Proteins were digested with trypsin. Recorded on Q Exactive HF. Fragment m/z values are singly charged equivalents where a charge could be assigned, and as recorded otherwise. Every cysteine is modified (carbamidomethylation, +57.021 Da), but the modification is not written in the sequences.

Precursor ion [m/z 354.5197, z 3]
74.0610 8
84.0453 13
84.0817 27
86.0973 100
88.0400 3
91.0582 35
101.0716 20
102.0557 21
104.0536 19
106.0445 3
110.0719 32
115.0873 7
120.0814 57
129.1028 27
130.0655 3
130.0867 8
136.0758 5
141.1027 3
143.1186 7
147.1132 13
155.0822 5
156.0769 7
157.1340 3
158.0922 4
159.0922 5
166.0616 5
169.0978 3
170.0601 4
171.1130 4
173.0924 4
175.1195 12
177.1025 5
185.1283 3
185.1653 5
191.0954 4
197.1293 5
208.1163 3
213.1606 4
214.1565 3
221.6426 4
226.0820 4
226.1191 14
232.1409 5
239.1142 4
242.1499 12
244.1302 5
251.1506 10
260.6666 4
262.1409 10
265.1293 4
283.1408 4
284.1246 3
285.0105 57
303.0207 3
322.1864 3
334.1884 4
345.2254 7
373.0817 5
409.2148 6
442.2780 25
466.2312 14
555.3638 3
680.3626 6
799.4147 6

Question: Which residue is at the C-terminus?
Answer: Residue: lysine (K).

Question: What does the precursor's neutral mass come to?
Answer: 1060.537 Da. Working: subtract the proton mass 1.00728 from the m/z, then multiply by 3.

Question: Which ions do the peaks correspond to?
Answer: {"74.0610": "y1^2+", "84.0817": "K-NH3 immonium", "86.0973": "L/I immonium", "88.0400": "D immonium", "104.0536": "M immonium", "110.0719": "H immonium", "120.0814": "F immonium", "129.1028": "y1-H2O", "130.0867": "y1-NH3", "147.1132": "y1", "244.1302": "y2-H2O", "262.1409": "y2", "409.2148": "y3", "466.2312": "y4", "680.3626": "y6", "799.4147": "y7-H2O"}

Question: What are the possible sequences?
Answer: MLHTIGFDK (0.99)